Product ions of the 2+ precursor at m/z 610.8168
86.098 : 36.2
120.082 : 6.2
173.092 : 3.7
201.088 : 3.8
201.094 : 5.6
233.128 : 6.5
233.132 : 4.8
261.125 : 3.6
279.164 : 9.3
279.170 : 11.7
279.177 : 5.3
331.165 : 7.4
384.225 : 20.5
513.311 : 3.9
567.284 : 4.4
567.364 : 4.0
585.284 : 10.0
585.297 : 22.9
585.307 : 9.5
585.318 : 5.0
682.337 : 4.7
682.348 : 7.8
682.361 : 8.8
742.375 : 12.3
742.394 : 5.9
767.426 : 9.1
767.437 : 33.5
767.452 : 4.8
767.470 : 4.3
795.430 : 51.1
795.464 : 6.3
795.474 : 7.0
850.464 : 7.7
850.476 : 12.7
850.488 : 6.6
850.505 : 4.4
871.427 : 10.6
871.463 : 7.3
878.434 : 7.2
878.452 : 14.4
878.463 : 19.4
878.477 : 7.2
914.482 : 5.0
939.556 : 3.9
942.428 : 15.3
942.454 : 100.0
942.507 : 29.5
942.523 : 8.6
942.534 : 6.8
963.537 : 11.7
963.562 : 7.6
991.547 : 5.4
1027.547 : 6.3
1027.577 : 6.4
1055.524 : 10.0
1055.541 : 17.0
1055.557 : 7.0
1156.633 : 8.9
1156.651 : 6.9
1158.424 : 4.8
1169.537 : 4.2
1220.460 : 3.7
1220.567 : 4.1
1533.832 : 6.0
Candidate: AELRDPLM(+15.99)IF
Chance of being right: 0.99
Modifications: oxidation on M8; Formula: C55H89N13O16S; Intensity explained: 45%; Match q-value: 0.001; Protein: Sacsin (SACS, Q9NZJ4); Order taken from the database: A1-E2, L3-D5
Explained peaks: 86.098 L/I immonium | 120.082 F immonium | 173.092 a2 | 201.088 b2 | 279.170 y2 | 567.284 b5-H2O | 585.297 b5 | 682.348 b6 | 767.437 a7 | 795.430 b7 | 878.463 b8-CH4SO | 914.482 a8 | 942.454 b8 | 991.547 b9-CH4SO | 1027.547 a9 | 1055.557 b9

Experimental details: Biological source: Homo sapiens. Conditions of this sample: strain: LCL 721.220; material: B-lymphoblast cell line; genotype: HLA-B*44:05 W147A mutant with tapasin; extract: MHC class I immunoaffinity purified peptides, acid eluted; fraction: 3. No protease was added before measurement. Run on TripleTOF 5600.